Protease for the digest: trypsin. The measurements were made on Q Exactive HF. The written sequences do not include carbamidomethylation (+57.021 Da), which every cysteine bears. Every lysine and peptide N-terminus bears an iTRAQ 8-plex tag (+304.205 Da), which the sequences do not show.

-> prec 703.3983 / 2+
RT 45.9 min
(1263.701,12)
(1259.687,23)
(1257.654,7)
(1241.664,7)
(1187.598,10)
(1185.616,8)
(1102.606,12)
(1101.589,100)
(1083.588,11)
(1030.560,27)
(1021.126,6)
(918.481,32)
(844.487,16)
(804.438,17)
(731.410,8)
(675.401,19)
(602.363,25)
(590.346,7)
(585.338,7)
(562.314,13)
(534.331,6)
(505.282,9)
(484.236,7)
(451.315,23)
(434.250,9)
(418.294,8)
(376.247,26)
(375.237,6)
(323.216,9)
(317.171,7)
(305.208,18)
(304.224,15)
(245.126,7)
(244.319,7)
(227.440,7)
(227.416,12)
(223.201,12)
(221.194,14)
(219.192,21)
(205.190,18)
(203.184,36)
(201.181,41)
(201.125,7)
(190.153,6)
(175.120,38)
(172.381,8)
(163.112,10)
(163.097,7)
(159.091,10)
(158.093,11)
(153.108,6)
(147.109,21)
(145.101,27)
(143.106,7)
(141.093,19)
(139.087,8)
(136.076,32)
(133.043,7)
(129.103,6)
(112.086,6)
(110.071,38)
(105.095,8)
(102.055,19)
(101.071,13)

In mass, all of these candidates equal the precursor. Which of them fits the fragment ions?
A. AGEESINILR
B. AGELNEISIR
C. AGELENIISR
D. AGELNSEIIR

Choice C, AGELENIISR.

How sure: 99%
Assigned peaks: y1 = 175.12, y3 = 375.24, y5 = 602.36, y6 = 731.41, y7 = 844.49, y9 = 1030.56, b1 = 376.25, b3 = 562.31, b4 = 675.40, b5 = 804.44, b6 = 918.48, y1-NH3 = 158.09, y2-NH3 = 245.13, y5-NH3 = 585.34, imm E = 102.06, imm R-NH3 = 112.09